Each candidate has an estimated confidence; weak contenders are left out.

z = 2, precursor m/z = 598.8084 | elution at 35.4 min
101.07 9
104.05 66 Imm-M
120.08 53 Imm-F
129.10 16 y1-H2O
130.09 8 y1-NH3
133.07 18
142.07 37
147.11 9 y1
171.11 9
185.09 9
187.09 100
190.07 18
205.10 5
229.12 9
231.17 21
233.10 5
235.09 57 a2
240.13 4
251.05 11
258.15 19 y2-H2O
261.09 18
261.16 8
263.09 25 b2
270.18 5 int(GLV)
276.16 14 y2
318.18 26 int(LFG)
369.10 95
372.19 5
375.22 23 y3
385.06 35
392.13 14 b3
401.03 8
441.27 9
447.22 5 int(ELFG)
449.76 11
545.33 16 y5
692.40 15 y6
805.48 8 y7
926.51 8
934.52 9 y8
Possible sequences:
* MMELFGLVEK, 99%
Mods: none
Elemental formula: C54H89N11O15S2
Precursor error: +3.5 ppm
Backbone bonds with an ion: 7 of 9
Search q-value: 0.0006
Taxon: Equus caballus
Observed mass: 1195.602 Da
Stretches of unproven order: G6-L7

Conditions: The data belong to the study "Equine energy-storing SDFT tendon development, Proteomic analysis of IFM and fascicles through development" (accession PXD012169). This one is from Equus caballus. Laser capture microdissection of frozen SDFT sections; RapiGest solubilisation, trypsin digestion; UltiMate 3000 nanoLC on a 1 h gradient coupled to Q Exactive; label-free quantification in PEAKS. Sample details: material: superficial digital flexor tendon interfascicular matrix. The proteins underwent trypsin digestion. Recorded on Q Exactive.